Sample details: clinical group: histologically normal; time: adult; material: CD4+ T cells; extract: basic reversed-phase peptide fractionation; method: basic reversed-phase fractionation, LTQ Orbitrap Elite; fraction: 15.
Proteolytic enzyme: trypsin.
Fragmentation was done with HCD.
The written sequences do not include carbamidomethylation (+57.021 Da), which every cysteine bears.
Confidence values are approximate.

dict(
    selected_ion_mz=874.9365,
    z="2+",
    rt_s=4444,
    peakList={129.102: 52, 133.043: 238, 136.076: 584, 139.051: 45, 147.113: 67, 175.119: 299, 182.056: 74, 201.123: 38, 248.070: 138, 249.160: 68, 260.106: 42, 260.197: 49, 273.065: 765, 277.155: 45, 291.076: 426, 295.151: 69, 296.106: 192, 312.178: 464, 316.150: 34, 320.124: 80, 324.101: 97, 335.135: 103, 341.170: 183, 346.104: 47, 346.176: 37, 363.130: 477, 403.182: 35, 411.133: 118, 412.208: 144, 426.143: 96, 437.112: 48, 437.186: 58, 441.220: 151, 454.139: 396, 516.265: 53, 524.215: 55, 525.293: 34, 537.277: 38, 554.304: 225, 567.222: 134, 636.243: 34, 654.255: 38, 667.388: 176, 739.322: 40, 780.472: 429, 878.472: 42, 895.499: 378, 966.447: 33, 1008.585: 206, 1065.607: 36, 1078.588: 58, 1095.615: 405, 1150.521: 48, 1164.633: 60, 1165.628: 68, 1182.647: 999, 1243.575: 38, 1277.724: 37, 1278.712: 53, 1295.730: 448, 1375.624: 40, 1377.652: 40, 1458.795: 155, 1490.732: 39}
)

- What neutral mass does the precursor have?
  It comes to 1747.858 Da, via (m/z − 1.00728) × 2.

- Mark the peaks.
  {"y1": 175.119, "y2": 312.178, "y3": 441.220, "y4": 554.304, "y5": 667.388, "y6": 780.472, "y7": 895.499, "y8": 1008.585, "y9": 1095.615, "y10": 1182.647, "y11": 1295.730, "y12": 1458.795, "b2": 291.076, "b3": 454.139, "b4": 567.222, "b5": 654.255, "y2-NH3": 295.151, "y4-NH3": 537.277, "y7-NH3": 878.472, "y9-NH3": 1078.588, "y10-H2O": 1164.633, "y10-NH3": 1165.628, "y11-H2O": 1277.724, "y11-NH3": 1278.712, "b2-H2O": 273.065, "b5-H2O": 636.243, "a3": 426.143, "internal LS": 201.123, "internal YL-CO": 249.160, "internal YL": 277.155, "internal CY-CO": 296.106, "internal SLD": 316.150, "internal CY": 324.101, "internal SSLD": 403.182, "internal CYL": 437.186, "internal CYLS": 524.215, "immonium C(cam)": 133.043, "immonium Y": 136.076}

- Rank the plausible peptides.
  [+43.0058]-SCYLSSLDLLLEHR
Match confidence: 99%

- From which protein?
  ADP-ribose glycohydrolase MACROD1 (MACROD1, Q9BQ69), residues 245 to 258.

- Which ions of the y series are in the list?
  y1, y2, y3, y4, y5, y6, y7, y8, y9, y10, y11 and y12.